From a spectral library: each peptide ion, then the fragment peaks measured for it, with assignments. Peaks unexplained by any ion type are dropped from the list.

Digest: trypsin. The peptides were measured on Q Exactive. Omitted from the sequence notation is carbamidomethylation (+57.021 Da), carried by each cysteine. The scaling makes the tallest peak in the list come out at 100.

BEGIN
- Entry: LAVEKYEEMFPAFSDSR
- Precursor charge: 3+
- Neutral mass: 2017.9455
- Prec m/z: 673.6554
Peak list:
Masse 157.133 Int. 5 (a2)
Masse 175.119 Int. 7 (y1)
Masse 185.129 Int. 13 (b2)
Masse 201.123 Int. 3 (int(VE-CO))
Masse 229.118 Int. 4 (int(VE))
Masse 245.126 Int. 4 (y2-NH3)
Masse 262.151 Int. 85 (y2)
Masse 293.114 Int. 5 (int(YE))
Masse 403.198 Int. 6 (int(PAFS))
Masse 422.157 Int. 3 (int(YEE))
Masse 464.210 Int. 5 (y4)
Masse 518.227 Int. 5 (int(PAFSD))
Masse 611.281 Int. 33 (y5)
Masse 682.312 Int. 49 (y6)
Masse 779.368 Int. 100 (y7)
Masse 962.485 Int. 7 (b8)
END
Probability correct: 99%

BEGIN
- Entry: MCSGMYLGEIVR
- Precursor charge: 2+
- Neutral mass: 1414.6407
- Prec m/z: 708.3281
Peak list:
Masse 175.119 Int. 9 (y1)
Masse 243.133 Int. 5 (int(EI))
Masse 276.101 Int. 6 (int(SGM))
Masse 300.156 Int. 7 (int(LGE))
Masse 305.091 Int. 8 (int(CSG))
Masse 387.271 Int. 7 (y3)
Masse 573.333 Int. 10 (y5)
Masse 686.417 Int. 17 (y6)
Masse 849.492 Int. 15 (y7)
Masse 1037.541 Int. 33 (y9)
Masse 1124.563 Int. 100 (y10)
END
Probability correct: 99%